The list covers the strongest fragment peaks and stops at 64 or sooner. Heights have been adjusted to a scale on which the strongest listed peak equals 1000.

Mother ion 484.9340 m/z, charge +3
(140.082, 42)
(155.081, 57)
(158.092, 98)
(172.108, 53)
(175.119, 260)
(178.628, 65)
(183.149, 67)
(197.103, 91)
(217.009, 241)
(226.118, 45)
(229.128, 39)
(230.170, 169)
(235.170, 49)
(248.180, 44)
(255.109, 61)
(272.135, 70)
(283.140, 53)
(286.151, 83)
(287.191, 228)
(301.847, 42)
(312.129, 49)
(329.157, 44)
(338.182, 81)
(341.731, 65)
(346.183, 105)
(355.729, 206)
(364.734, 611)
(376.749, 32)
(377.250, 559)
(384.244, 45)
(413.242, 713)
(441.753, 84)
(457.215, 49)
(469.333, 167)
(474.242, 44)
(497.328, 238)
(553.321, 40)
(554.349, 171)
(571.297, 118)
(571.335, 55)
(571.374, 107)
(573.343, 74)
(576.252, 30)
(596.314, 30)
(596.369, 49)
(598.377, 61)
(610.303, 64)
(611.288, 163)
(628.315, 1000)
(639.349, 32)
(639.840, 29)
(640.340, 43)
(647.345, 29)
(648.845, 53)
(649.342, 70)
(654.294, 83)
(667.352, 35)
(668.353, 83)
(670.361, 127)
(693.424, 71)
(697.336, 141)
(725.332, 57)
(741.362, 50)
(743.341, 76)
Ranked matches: {"[TMT6plex]-GPIGRN[Deamidated]GPQGNR": "confident, 99%"}
Matched intensity: 56%; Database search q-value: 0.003; Protein: Type I collagen (A0A3G1ZIU1); Residues: 670-681; Neutral mass: 1451.780 Da; Residues whose order the peaks leave open: G10-N11
Peaks accounted for: 155.081 (internal GP) | 158.092 (y1-NH3) | 175.119 (y1) | 226.118 (internal PQ) | 230.170 (intact tag) | 272.135 (y2-NH3) | 283.140 (internal GPQ) | 286.151 (y5++) | 287.191 (b1) | 329.157 (y3-NH3) | 346.183 (y3) | 355.729 (b5++) | 384.244 (b2) | 413.242 (b6++) | 441.753 (b7++) | 457.215 (y4-NH3) | 469.333 (a3) | 474.242 (y4) | 497.328 (b3) | 554.349 (b4) | 571.297 (y5) | 596.314 (internal PIGRN[Deamidated]G) | 611.288 (y6-NH3) | 628.315 (y6) | 639.840 (b11++) | 640.340 (b11++ iso1) | 693.424 (b5-NH3) | 743.341 (y7)

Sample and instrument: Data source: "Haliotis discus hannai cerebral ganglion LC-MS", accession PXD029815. The sample analysed here came from Haliotis discus hannai. Ganglia lysed in urea/SDS buffer, trypsin digested, desalted, TMT 10-plex labelled, high-pH C18 fractionated into 10 fractions; EASY-nLC 1200 with Q Exactive HF-X, positive DDA, top-40 HCD. Experimental condition: run type: fraction series; material: cerebral ganglion; time of day: 00:00 (group D) and 12:00 (group L) mixed in TMT set. The digesting enzyme was trypsin. Note that fragmentation was by HCD.